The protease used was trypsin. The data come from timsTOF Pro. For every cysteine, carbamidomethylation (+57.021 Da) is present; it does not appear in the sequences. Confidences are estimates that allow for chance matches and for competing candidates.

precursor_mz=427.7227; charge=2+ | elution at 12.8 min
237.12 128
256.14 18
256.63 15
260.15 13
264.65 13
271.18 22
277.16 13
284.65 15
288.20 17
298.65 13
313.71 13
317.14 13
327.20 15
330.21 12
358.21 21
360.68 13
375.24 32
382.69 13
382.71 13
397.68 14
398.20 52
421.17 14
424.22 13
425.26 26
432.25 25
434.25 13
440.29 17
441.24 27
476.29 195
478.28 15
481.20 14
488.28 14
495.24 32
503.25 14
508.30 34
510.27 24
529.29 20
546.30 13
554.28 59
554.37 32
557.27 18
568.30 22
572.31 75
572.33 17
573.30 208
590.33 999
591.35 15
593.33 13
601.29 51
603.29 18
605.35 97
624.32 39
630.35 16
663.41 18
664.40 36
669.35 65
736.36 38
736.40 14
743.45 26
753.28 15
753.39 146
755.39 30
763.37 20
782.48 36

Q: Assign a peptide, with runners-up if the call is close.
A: TYNTSLR
ID confidence: secure, 99%
Runners-up: n/a

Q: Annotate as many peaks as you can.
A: 288.20: y2; 375.24: y3; 476.29: y4; 590.33: y5; 753.39: y6; 271.18: y2-NH3; 358.21: y3-NH3; 572.31: y5-H2O; 573.30: y5-NH3; 736.36: y6-NH3; 237.12: a2

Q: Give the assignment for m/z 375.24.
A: mz=375.24; ion=y3; description=the last 3 residues (SLR), charge 1+

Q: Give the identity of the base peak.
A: The signal at m/z 590.33 is annotated y5: the last 5 residues (NTSLR), charge 1+.

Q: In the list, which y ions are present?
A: y2, y3, y4, y5 and y6.